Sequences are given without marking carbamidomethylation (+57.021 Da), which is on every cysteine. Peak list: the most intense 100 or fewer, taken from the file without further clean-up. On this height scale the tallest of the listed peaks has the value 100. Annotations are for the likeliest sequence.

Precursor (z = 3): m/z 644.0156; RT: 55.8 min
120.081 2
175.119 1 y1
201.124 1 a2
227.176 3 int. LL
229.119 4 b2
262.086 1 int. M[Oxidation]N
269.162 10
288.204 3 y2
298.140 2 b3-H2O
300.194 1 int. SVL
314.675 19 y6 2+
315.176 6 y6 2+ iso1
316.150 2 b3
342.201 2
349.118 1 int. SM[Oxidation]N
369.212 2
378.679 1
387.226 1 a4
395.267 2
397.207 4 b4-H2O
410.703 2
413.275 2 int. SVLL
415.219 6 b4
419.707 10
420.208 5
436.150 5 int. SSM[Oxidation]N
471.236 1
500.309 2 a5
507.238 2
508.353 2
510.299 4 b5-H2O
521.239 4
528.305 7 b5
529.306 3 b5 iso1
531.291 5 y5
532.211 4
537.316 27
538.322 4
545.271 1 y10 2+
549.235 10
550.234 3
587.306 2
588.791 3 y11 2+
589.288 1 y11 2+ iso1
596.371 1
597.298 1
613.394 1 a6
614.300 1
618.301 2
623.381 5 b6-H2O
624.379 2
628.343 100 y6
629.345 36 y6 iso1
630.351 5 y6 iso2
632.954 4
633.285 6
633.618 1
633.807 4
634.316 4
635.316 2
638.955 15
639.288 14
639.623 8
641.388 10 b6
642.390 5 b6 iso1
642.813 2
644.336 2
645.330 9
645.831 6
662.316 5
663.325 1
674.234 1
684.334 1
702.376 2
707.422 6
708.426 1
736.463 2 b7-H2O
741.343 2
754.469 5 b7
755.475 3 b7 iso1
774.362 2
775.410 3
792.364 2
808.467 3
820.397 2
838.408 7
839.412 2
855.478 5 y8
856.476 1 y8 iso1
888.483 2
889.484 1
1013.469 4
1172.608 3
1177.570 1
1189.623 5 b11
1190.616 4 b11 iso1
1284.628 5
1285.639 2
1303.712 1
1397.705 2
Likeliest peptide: LDSVLLLSSM[Oxidation]NLPGGELR [very high]
Modifications: oxidation on M10 | Calculated monoisotopic mass: 1929.0241 Da | Intensity explained: 53% | Protein: Exosome complex component RRP4 (EXOSC2, Q13868) | Species: Homo sapiens | Precursor neutral mass: 1929.025 Da

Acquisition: The biological material was derived from Homo sapiens. Enzymatic digestion was performed using trypsin. Ions fragmented via HCD.